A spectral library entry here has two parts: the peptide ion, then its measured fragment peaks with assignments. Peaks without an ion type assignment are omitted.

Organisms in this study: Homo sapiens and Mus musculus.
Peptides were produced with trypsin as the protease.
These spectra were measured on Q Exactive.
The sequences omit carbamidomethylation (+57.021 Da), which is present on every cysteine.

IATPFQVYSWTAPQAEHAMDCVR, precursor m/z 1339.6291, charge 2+
185.128	53	b2
217.133	61	internal PF-CO
245.127	57	internal PF
286.175	39	b3
373.185	403	internal PFQ
434.216	269	y3
472.254	226	internal PFQV
474.233	66	internal TPFQ
549.242	79	y4
635.315	140	internal PFQVY
640.342	76	b6-H2O
658.354	95	b6
680.282	101	y5
722.348	62	internal PFQVYS
739.412	121	b7-H2O
751.319	143	y6
757.422	121	b7
888.378	220	y7
902.478	40	b8-H2O
920.484	57	b8
989.504	46	b9-H2O
991.467	51	b18-NH3²⁺
1017.421	97	y8
1066.475	39	y18-NH3²⁺
1088.455	89	y9
1175.581	41	b10-H2O
1188.534	55	y20-NH3²⁺
1197.048	162	y20²⁺
1197.542	340	y20²⁺ M+1
1239.056	37	y21-NH3²⁺
1247.574	63	y21²⁺
1248.066	123	y21²⁺ M+1
1276.634	40	b11-H2O
1296.539	41	y11-NH3
1313.569	999	y11
1384.606	380	y12
1485.653	444	y13
1671.735	228	y14
1758.763	341	y15
1921.835	389	y16
2020.909	126	y17
Conf.: 99%

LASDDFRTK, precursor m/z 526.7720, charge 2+
74.061	13	T immonium
84.081	90	K-NH3 immonium
86.097	999	L/I immonium
112.087	15	R-NH3 immonium
129.102	131	y1-H2O
130.086	27	y1-NH3
131.081	23	internal AS-CO
147.113	42	y1
157.133	645	a2
159.076	37	internal AS
175.071	17	internal SD-CO
185.128	452	b2
203.066	28	internal SD
248.160	20	y2
272.160	37	b3
318.093	24	internal SDD
333.681	42	y5²⁺
391.195	28	y6²⁺
404.261	32	y3
425.705	46	y7-H2O²⁺
434.710	327	y7²⁺
461.223	52	y8-H2O²⁺
470.229	262	y8²⁺
517.766	77	parent-H2O²⁺
534.303	17	y4-NH3
551.329	285	y4
666.356	148	y5
763.378	12	y6-H2O
781.383	129	y6
850.403	50	y7-H2O
851.393	26	y7-NH3
868.414	602	y7
921.442	36	y8-H2O
939.451	227	y8
Conf.: 99%

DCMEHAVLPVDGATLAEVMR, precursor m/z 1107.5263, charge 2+
175.119	197	y1
201.123	66	internal EV-CO
209.103	52	internal HA
229.117	75	internal EV
276.064	81	b2
308.172	44	internal HAV
405.228	43	y3
421.255	62	internal HAVL
536.148	43	b4
645.209	125	a5
673.205	287	b5
716.243	101	a6
744.242	554	b6
815.313	76	a7
839.949	71	y16²⁺
840.453	91	y16²⁺ M+1
843.310	576	b7
947.495	291	y9
956.394	464	b8
1062.526	82	y10
1099.012	62	parent-NH3²⁺
1258.644	999	y12
1267.545	50	b11
1371.728	448	y13
1470.794	261	y14
1471.797	264	y14 M+1
1541.833	198	y15
1678.902	47	y16
Conf.: 99%